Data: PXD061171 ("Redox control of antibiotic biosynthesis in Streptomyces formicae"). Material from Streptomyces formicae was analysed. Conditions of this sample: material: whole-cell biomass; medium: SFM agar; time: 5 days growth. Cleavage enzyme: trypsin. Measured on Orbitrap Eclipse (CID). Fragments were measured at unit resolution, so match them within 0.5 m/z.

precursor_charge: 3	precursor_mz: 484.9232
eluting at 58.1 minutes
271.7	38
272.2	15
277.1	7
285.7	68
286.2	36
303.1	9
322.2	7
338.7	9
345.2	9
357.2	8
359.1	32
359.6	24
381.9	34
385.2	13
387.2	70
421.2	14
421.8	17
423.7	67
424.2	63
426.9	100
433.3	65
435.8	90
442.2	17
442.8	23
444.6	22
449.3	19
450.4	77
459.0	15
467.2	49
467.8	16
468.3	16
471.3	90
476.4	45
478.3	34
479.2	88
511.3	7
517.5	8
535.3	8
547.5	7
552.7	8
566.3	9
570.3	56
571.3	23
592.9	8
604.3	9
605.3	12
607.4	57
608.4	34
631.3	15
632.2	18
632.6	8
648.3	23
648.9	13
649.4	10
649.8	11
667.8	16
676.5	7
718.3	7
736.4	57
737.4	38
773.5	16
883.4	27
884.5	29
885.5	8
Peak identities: y2 (322.2) | y3 (421.2) | y4 (478.3) | y5 (607.4) | y6 (736.4) | y7 (883.4) | y7²⁺ (442.2) | b2 (433.3) | b3 (570.3) | b3²⁺ (285.7) | b5²⁺ (423.7) | b8²⁺ (566.3) | y6-H2O (718.3) | parent-H2O³⁺ (479.2) | b3 M+1 (571.3)
Leading candidate: [TMTpro]-AGHFEEGVFR 99%
Elemental formula: C60[13C]7H98N16[15N]2O18
Monoisotopic mass: 1451.7482 Da
Precursor error: -0.3 ppm
Matched intensity: 32%
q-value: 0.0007
Protein match: Aspartate--tRNA ligase (aspS, A0A291QBJ1)
Protein positions: 414-423
Taxon: Streptomyces formicae
Precursor neutral mass: 1451.748 Da
Residues the ladder does not order: A1-G2, F9-R10